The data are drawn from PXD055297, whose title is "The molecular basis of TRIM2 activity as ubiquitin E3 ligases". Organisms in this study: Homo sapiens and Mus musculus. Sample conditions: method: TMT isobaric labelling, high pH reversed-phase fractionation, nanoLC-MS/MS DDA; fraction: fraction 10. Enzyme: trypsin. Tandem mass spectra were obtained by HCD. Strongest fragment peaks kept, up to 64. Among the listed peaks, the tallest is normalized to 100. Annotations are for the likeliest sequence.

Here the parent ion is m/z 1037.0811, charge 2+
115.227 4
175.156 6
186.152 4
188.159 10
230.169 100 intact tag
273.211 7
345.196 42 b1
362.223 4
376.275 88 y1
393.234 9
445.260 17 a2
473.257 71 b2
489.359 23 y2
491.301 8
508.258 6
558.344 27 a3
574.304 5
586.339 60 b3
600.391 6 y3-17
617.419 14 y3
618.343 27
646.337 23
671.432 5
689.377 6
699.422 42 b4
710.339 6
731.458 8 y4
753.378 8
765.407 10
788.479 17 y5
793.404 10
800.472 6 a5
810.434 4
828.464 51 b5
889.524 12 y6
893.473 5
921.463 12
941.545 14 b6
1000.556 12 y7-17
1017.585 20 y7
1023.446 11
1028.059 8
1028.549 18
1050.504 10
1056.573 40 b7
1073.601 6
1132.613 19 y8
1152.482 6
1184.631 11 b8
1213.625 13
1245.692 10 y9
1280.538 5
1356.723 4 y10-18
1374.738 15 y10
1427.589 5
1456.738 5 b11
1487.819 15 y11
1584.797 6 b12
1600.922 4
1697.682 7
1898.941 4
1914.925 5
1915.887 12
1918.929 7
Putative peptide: [TMT6plex]-DQIIELDQTGNQLK[TMT6plex]
Confidence: 99%
PTMs: a TMT 6/10/11-plex tag on the N-terminus and a TMT 6/10/11-plex tag on K14
Formula: C84[13C]8H155N21[15N]2O30
Calculated mass: 2072.1519 Da
Mass error: -2.1 ppm
Matched intensity: 72%
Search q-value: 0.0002
Order not shown by the fragments: none